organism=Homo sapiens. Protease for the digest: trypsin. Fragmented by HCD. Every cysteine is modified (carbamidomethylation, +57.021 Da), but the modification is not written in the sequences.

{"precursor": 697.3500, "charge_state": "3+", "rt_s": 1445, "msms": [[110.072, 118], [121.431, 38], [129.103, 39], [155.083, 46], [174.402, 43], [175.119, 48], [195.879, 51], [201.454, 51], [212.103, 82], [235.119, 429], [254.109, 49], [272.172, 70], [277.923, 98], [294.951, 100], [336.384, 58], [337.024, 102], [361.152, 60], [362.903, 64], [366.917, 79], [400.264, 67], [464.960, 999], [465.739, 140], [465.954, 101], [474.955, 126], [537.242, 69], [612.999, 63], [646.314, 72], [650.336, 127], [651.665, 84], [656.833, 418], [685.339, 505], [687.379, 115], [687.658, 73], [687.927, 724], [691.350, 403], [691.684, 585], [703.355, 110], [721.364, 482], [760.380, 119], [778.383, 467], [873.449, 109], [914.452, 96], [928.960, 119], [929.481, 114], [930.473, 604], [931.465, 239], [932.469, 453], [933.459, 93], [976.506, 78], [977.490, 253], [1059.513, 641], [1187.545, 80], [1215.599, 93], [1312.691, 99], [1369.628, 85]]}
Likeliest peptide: HPSSQLAGPGVEGGEGTQ(deam)KPR (99%)
Chemical formula: C87H140N28O32 | Bonds covered: 15 of 20 | Protein: Proline-rich transmembrane protein 2 (PRRT2, Q7Z6L0) | Organism: Homo sapiens | Order not shown by the fragments: S3-Q5, G14-E15, G16-Q18
Matched peaks: 110.072 (imm H), 155.083 (GP internal), 175.119 (y1), 212.103 (GPG internal), 235.119 (b2), 272.172 (y2), 400.264 (y3), 465.739 (y9^2), 537.242 (b5), 650.336 (b6), 651.665 (y20^3), 656.833 (y13^2), 685.339 (y14^2), 687.379 (y6), 691.350 (p-H2O^3), 691.684 (p-NH3^3), 703.355 (b7-H2O), 721.364 (b7), 760.380 (b8-H2O), 778.383 (b8), 873.449 (y8), 914.452 (b10-H2O), 930.473 (y9), 932.469 (b10), 1059.513 (y10), 1215.599 (y12)